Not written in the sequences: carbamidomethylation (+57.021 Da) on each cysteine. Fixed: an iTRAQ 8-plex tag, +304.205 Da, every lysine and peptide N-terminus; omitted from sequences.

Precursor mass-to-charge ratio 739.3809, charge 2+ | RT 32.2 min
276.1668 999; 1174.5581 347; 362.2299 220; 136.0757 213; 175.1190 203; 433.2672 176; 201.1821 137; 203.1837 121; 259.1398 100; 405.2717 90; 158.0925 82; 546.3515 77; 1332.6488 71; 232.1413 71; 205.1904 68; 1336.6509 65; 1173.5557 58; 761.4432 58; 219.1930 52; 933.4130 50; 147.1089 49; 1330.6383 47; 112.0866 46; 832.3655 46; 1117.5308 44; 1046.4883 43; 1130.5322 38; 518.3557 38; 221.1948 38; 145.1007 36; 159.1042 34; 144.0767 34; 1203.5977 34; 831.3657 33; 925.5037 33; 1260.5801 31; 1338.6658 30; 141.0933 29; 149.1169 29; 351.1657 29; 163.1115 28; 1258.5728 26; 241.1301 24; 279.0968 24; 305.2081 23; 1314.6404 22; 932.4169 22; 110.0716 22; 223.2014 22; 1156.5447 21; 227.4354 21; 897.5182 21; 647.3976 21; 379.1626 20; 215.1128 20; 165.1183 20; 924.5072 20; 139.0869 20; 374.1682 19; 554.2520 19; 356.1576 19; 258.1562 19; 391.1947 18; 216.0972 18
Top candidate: GALTGGYYDTR (confidence 0.99)
Monoisotopic mass: 1476.7516 Da | Error: -2.9 ppm | Share of listed intensity explained: 56% | Cleavages seen: 9 of 10 | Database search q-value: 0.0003 | Neutral mass: 1476.747 Da | Residues the ladder does not order: none
Ion assignments:
112.0866 imm(R-NH3)
136.0757 imm(Y)
158.0925 y1-NH3
175.1190 y1
216.0972 internal-TGG
258.1562 y2-H2O
259.1398 y2-NH3
276.1668 y2
279.0968 internal-YD
362.2299 b1
374.1682 y3-NH3
379.1626 y6-NH3^2
391.1947 y3
405.2717 a2
433.2672 b2
518.3557 a3
546.3515 b3
554.2520 y4
647.3976 b4
761.4432 b6
831.3657 y7
924.5072 b7
932.4169 y8

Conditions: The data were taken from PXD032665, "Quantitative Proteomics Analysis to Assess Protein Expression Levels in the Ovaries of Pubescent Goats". Sample species: Capra hircus. Recorded for this sample: strain: Anhui white goat; material: ovary; itraq mix: prepubertal and pubertal ovaries. The peptides come from proteins digested with trypsin. These spectra were measured on Q Exactive HF.